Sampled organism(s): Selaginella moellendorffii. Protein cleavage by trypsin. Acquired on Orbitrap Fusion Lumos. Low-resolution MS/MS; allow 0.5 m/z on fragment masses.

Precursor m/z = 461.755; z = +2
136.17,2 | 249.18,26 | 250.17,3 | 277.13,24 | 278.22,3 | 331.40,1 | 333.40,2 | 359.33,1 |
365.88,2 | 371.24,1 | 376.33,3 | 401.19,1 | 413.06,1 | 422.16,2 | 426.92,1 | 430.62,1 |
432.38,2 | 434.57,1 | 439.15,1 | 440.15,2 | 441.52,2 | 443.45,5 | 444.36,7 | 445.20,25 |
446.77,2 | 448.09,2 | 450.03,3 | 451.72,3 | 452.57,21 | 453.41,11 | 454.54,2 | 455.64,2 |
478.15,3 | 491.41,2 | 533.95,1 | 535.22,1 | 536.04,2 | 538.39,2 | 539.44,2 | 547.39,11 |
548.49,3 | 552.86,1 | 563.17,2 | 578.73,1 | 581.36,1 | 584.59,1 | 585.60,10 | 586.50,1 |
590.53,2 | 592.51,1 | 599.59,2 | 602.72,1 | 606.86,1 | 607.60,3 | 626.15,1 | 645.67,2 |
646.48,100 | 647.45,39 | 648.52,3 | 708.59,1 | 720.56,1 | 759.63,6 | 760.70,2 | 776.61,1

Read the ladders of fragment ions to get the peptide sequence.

The precursor ion at m/z 461.755 carries charge 2+, so its neutral mass is 921.495 Da.

Here is the y series, read from the C-terminus and starting from water plus a proton (19.018):
y(n) 432.38: +413.36 = an unresolved gap
y(n) 547.39: +115.01 = D
y(n) 646.48: +99.09 = V
y(n) 759.63: +113.15 = L/I
Subtract the last y ion from the whole peptide (MH+): 162.87 = Y

b series from the N-terminal end, starting value H+ (1.007):
b2 277.13: +276.12 = a mass that would fit E + F, or E + M(+15.99), or L/I + Y
b3 376.33: +99.20 = V
b5 590.53: +214.20 = a mass that would fit D + V, or L/I + T
Spacing between the final b ion and MH+ minus water: 313.96 = a mass that would fit K/Q + W

Joining the ladders at b 590.53 and y 432.38: 99.40 = V

Reading, N- to C-terminus: YLVDV<gap 313.96> (unresolved stretches are given as masses). L stands for leucine or isoleucine, which have the same mass.

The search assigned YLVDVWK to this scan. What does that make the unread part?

The gap of 313.96 is WK, calculated 314.174.
Calculated mass 921.496 Da; observed 921.495 Da.

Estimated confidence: 99%
Ion assignments: 646.48 is y5, 647.45 is y5 isotope, 249.18 is a2, 277.13 is b2, 452.57 is precursor-H2O++, 547.39 is y4, 759.63 is y6, 376.33 is b3, 548.49 is y4 isotope, 432.38 is y3, 760.70 is y6 isotope, 590.53 is b5